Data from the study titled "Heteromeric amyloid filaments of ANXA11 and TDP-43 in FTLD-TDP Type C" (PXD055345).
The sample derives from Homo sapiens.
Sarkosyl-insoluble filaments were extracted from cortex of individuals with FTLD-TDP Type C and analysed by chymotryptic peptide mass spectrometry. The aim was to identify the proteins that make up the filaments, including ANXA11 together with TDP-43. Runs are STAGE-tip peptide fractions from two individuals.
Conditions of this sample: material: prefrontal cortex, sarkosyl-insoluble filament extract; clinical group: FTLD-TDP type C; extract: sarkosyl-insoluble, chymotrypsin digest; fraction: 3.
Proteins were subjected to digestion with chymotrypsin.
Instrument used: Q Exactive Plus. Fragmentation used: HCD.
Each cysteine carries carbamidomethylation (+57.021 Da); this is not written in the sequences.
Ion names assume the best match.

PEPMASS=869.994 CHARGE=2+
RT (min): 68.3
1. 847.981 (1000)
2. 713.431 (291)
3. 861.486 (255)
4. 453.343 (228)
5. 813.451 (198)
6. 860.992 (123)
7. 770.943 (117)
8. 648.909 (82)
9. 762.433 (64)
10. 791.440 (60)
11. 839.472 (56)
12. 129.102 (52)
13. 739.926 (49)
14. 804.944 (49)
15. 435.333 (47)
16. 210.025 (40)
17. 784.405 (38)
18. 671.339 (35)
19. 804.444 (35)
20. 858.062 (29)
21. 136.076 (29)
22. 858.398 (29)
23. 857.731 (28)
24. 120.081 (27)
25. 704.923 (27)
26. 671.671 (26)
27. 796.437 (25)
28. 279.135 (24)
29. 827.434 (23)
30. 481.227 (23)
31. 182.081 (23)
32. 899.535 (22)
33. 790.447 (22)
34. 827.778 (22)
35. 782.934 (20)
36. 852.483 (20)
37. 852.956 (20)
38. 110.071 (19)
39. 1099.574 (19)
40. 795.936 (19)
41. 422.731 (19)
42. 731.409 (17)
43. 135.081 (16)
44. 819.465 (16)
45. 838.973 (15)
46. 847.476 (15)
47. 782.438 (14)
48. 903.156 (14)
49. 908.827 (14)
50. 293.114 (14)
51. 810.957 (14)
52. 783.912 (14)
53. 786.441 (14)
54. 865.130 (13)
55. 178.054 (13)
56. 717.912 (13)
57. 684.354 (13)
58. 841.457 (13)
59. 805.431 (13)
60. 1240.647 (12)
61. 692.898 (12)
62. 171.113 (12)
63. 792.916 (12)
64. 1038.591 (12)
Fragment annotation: y6 (786.441); y7 (899.535); y10++ (648.909); y11++ (713.431); y12++ (770.943); y13++ (819.465); b6 (684.354); b12++ (739.926); b13++ (804.444); y8-NH3 (1038.591); y11-NH3++ (704.923); y12-NH3++ (762.433); y13-NH3++ (810.957); b12-NH3++ (731.409); b13-NH3++ (795.936); a2 (171.113); prec-H2O++ (860.992); prec-NH3++ (861.486); b13-NH3++ isotope (796.437); b13++ isotope (804.944)
Candidates:
1. TPDEKLRLQQLREL 99%
Mods: none; Share of listed intensity explained: 34%; Bond coverage: 9 of 13; From protein: NADH dehydrogenase [ubiquinone] 1 beta subcomplex subunit 6 (NDUFB6, O95139); Organism: Homo sapiens; Measured neutral mass: 1737.973 Da; Residues whose order the peaks leave open: K5-L6, Q9-R12